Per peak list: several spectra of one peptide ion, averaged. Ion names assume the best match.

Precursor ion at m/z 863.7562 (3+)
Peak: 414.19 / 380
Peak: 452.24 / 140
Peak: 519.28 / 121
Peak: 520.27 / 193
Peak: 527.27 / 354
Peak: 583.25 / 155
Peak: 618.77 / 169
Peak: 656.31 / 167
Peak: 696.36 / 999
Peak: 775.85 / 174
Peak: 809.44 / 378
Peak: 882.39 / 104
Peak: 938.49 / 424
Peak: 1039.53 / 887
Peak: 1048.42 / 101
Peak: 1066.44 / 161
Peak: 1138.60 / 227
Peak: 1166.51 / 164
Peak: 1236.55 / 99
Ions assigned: 452.24 is y4; 696.36 is y6 +PF; 809.44 is y7 +L; 938.49 is y8 +E; 1039.53 is y9 +T; 520.27 is y9++; 1138.60 is y10 +V; 414.19 is b5; 527.27 is b6 +I; 656.31 is b7 +E; 1066.44 is b10 +C[Carbamidomethyl]SY; 1236.55 is b12 +VA; 1048.42 is b10-H2O
Rank 1: GDAGIIEC[Carbamidomethyl]SYVASQVTELPFFASK [0.90]
Modified residues: carbamidomethylation on C8; Monoisotopic mass: 2588.2469 Da; Matched intensity: 84%; Stretches of unproven order: G1-I5, C8-Y10, V11-A12, S13-Q14, P19-F20, F21-K24

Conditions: Origin (species): Zea mays. Peptides were fragmented with CID.